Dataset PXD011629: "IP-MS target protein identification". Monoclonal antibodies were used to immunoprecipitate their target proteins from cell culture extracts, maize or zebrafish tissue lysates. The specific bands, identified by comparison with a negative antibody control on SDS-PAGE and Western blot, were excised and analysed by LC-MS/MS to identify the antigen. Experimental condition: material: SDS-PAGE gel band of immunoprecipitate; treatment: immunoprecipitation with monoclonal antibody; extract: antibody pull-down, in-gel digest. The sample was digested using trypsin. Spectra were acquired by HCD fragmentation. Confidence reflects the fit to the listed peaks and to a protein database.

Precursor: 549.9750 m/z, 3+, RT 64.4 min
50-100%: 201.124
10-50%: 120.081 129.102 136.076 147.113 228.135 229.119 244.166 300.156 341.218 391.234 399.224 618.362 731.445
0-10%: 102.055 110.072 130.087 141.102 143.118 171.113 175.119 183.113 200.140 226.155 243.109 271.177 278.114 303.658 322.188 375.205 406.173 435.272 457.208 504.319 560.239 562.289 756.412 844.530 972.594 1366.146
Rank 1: DLAVYNQLLNIFPK (secure)
Mods: none
Formula: C78H122N18O21
Monoisotopic mass: 1646.9032 Da
Explained intensity: 88%
Source protein: Evolutionarily conserved signaling intermediate in Toll pathway, mitochondrial (ECSIT, Q9BQ95)
Residues: 125-138
Species: Homo sapiens
Residues the ladder does not order: D1-L2
Peak assignments: 120.081 [Imm-F] | 129.102 [y1-H2O] | 130.087 [y1-NH3] | 136.076 [Imm-Y] | 143.118 [internal-AV-CO] | 147.113 [y1] | 171.113 [internal-AV] | 200.140 [internal-LN-CO] | 201.124 [a2] | 226.155 [y2-H2O] | 228.135 [internal-LN] | 229.119 [b2] | 243.109 [internal-NQ] | 244.166 [y2] | 278.114 [internal-YN] | 300.156 [b3] | 341.218 [internal-LLN] | 375.205 [internal-NIF] | 391.234 [y3] | 399.224 [b4] | 406.173 [internal-YNQ] | 504.319 [y4] | 562.289 [b5] | 618.362 [y5] | 731.445 [y6] | 844.530 [y7] | 972.594 [y8]